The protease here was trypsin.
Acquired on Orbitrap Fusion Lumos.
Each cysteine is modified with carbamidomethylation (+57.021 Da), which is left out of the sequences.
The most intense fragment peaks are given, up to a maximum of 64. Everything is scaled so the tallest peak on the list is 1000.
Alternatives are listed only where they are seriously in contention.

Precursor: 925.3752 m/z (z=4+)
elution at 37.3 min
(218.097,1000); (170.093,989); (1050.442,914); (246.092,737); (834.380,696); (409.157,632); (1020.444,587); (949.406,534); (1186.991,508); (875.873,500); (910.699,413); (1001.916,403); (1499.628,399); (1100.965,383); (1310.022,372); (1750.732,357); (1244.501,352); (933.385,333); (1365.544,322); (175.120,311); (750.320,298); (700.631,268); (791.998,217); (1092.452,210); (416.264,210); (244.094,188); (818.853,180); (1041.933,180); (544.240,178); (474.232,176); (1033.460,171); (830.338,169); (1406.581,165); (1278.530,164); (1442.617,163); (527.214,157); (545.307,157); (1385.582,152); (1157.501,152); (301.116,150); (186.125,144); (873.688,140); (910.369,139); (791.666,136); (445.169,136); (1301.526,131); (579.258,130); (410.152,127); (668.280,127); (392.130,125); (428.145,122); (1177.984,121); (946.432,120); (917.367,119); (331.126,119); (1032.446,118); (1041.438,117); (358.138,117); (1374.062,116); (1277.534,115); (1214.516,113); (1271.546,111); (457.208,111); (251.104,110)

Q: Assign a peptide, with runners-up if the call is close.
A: NMYSGGENVQMN(deam)GDTPHDGGHGGGGGGHADCEELQR 0.98

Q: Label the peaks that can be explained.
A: y1 (175.120), y3 (416.264), y4 (545.307), y6 (834.380), y7 (949.406), y8 (1020.444), y9 (1157.501), y9^2 (579.258), y10 (1214.516), y11 (1271.546), y13 (1385.582), y14 (1442.617), y15 (1499.628), y15^2 (750.320), y16^2 (818.853), y18 (1750.732), y18^2 (875.873), y19^2 (933.385), y20^2 (1001.916), y20^3 (668.280), y21^2 (1050.442), y21^3 (700.631), y22^2 (1100.965), y24^2 (1186.991), y24^3 (791.666), y25^2 (1244.501), y26^2 (1310.022), y26^3 (873.688), y27^2 (1374.062), b2 (246.092), b3 (409.157), b17^2 (917.367), y21-H2O^2 (1041.438), y21-NH3^2 (1041.933), y22-NH3^2 (1092.452), y24-H2O^2 (1177.984), y26-NH3^2 (1301.526), b3-NH3 (392.130), a2 (218.097), EN internal (244.094), YS internal (251.104), GEN internal (301.116), SGGE internal (331.126), GGEN internal (358.138), y24^3+i (791.998)

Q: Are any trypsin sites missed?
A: Zero missed sites.